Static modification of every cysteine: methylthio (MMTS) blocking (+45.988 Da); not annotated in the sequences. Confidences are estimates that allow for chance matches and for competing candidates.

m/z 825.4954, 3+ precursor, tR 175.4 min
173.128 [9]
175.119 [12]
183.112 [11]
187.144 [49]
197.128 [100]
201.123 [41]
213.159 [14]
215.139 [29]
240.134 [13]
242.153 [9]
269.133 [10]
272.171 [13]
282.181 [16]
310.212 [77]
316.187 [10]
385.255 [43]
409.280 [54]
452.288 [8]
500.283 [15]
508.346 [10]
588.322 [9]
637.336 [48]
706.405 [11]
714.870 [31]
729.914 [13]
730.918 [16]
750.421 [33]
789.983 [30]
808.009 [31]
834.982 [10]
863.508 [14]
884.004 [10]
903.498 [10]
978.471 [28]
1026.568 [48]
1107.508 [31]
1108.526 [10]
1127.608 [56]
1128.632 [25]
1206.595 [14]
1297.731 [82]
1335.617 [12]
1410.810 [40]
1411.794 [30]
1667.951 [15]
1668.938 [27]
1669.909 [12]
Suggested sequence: LSVPVIVVGSLLGLTYLIHDLPR
Assignment confidence: 99%
Elemental formula: C117H196N28O30
Theoretical neutral mass: 2473.4672 Da
Precursor mass error: -1.1 ppm
Bonds covered: 14 of 22
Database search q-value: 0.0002
Protein: Mitofusin FZO1 (FZO1, P38297)
Position in protein: 737-759
Taxon: Saccharomyces cerevisiae
Order not shown by the fragments: L1-S2, V3-V7, G9-L11, G13-L14
Annotated peaks: y1 +R = 175.12 | y2 +P = 272.17 | y3 +L = 385.26 | y4 +D = 500.28 | y5 +H = 637.34 | y6 +I = 750.42 | y7 +L = 863.51 | y8 +Y = 1026.57 | y9 +T = 1127.61 | y11 +GL = 1297.73 | y12 +L = 1410.81 | y15 +GSL = 1667.95 | y16²⁺ +V = 884.00 | b2 +LS = 201.12 | b2-H2O = 183.11 | b3-H2O = 282.18 | a2 = 173.13 | int(LT-CO) = 187.14 | int(VP) = 197.13 | int(VI) = 213.16 | int(LT) = 215.14 | int(PVI) = 310.21 | int(VPVI) = 409.28 | int(PVIVV) = 508.35

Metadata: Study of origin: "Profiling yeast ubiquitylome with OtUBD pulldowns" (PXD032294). Sampled organism(s): Saccharomyces cerevisiae. Conditions of this sample: material: whole cell lysate, affinity pulldown eluate; medium: YPD; time: mid-exponential phase. Proteolysis: trypsin. Instrument | Q Exactive.